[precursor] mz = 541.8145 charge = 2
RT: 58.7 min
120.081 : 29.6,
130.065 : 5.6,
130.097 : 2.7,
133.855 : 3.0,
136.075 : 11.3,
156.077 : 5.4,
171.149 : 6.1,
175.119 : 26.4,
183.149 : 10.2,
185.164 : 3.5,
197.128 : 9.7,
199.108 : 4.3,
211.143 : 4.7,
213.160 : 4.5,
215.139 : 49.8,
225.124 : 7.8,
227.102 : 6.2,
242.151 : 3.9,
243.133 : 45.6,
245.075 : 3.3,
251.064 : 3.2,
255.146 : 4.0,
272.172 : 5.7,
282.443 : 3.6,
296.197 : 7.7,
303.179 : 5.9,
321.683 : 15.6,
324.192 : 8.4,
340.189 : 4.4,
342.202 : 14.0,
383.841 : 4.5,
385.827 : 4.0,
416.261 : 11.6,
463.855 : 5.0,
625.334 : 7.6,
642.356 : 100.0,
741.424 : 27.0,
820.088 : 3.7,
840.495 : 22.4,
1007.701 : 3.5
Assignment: ELVVPELQR, 99%
Intensity explained: 76%
Source protein: Phosphatase 2A regulatory subunit A beta isoform (PTSG_00513, F2TWP1)
Position in protein: 247-255
Organism: Salpingoeca rosetta
Observed mass: 1081.614 Da
Order taken from the database: E1-L2, P5-E6
Peaks accounted for:
175.119: y(1)
185.164: internal-LV-CO
197.128: internal-VP
199.108: internal-PE-CO
213.160: internal-LV
215.139: a(2)
225.124: b(2)-H2O
227.102: internal-PE
242.151: internal-LQ
243.133: b(2)
296.197: internal-VVP
303.179: y(2)
321.683: y(5)²⁺
324.192: b(3)-H2O
340.189: internal-PEL
342.202: b(3)
416.261: y(3)
625.334: y(5)-NH3
642.356: y(5)
741.424: y(6)
840.495: y(7)

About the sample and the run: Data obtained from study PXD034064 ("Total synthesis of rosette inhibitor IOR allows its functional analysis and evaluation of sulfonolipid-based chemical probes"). Digest: trypsin.